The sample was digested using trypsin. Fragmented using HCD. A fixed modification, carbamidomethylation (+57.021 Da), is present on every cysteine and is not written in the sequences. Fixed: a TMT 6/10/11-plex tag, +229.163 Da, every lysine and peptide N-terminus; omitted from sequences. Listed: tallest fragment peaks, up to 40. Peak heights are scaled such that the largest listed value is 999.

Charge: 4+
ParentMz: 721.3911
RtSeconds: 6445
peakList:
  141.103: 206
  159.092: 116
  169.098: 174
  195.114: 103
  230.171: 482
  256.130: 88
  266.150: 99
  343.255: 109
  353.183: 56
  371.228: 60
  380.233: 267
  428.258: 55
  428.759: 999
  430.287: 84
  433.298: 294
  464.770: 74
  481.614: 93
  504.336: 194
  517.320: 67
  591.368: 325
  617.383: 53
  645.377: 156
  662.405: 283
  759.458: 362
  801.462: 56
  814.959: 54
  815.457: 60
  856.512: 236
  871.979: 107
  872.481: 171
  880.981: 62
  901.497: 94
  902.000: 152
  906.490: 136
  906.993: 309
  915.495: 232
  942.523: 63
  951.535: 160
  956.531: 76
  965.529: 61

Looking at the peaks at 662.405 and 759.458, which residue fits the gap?
The separation is 97.053, consistent with proline (P) at residue mass 97.053.

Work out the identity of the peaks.
433.30  y2
504.34  y3
591.37  y4
662.41  y5
759.46  y6
380.23  y6++
856.51  y7
428.76  y7++
343.26  b1
430.29  b2
517.32  b3
645.38  b4
371.23  y6-H2O++
956.53  b7-H3PO4
814.96  b10-H3PO4++
871.98  b11-H3PO4++
915.50  b12-H3PO4++
617.38  a4
141.10  internal-PA-CO
169.10  internal-PA
195.11  internal-PP
256.13  internal-PAS
266.15  internal-PPA
353.18  internal-PPAS
159.09  W immonium
230.17  tag ion
815.46  b10-H3PO4++ M+1
872.48  b11-H3PO4++ M+1

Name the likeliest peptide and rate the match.
LSSQLS[Phospho]EEKWNSVPPASAGK - fairly high, 95%

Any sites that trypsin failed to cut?
The peptide has 1, after K9.

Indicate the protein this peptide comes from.
Protein LYRIC (Mtdh, Q80WJ7), residues 292 to 311.

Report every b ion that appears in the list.
b1, b2, b3 and b4.

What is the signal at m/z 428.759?
m/z 428.759, ion y7++, the last 7 residues (PPASAGK), charge 2+.